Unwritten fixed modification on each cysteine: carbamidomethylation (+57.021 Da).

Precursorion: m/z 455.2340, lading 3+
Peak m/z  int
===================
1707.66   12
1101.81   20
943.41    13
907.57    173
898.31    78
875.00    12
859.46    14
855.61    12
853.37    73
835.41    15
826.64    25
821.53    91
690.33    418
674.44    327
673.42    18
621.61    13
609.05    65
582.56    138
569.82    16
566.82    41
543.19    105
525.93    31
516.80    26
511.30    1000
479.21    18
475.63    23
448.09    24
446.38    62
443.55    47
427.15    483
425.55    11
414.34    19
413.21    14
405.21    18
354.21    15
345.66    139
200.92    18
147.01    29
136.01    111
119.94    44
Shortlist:
1. HFEEFYPPAVK, probability 99%
Monoisotopic mass: 1362.6608 Da | Bonds covered: 4 of 10 | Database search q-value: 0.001 | Protein match: Sulfite reductase, dissimilatory-type, subunit beta (dsrB, A0A975GSN7) | Position in protein: 25-35
Peak labels: 119.94 (imm(F)), 136.01 (imm(Y)), 147.01 (y1), 345.66 (b5^2+), 427.15 (b6^2+), 511.30 (y5), 543.19 (b4), 674.44 (y6), 690.33 (b5), 821.53 (y7), 853.37 (b6)

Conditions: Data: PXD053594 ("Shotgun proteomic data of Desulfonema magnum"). The sample is from Desulfonema magnum str. Montpellier. Recorded for this sample: material: cells; medium: succinate; extract: whole-cell lysate, in-solution tryptic digest (shotgun). Digestion: trypsin. The instrument in this experiment was Bruker Daltonics amaZon series. Fragment tolerance: 0.5 m/z.